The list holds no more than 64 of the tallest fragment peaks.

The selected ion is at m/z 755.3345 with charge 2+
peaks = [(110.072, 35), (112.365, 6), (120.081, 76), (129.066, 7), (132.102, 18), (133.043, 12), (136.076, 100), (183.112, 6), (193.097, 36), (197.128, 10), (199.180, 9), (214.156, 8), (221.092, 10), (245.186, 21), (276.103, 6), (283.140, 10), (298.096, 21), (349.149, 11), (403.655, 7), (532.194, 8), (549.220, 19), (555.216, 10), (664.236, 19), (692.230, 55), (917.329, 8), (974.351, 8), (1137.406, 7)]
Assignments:
- 110.072: imm(H)
- 120.081: imm(F)
- 132.102: y1
- 133.043: imm(C(cam))
- 136.076: imm(Y)
- 193.097: internal-GY-CO
- 221.092: internal-GY
- 245.186: y2
- 283.140: internal-PQG
- 298.096: internal-C[Carbamidomethyl]H
- 349.149: internal-QGY
- 532.194: b4
- 692.230: b5
- 917.329: b7
- 974.351: b8
- 1137.406: b9
Candidates:
1. FSC[Carbamidomethyl]HC[Carbamidomethyl]PQGYQLL - 99%
PTMs: carbamidomethylation on C3 and carbamidomethylation on C5
Chemical formula: C66H96N18O19S2
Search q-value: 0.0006
Protein: EGF-containing fibulin-like extracellular matrix protein 2 (EFEMP2, O95967)
Location: 265-276
Observed mass: 1508.654 Da
Order not fixed by the main ion series: F1-H4, P6-Q7

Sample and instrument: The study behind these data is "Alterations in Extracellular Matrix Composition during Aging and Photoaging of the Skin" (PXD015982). The specimen is from Homo sapiens. Sample details: material: skin, hip. The digest was prepared with trypsin. The instrument used was LTQ Orbitrap Velos.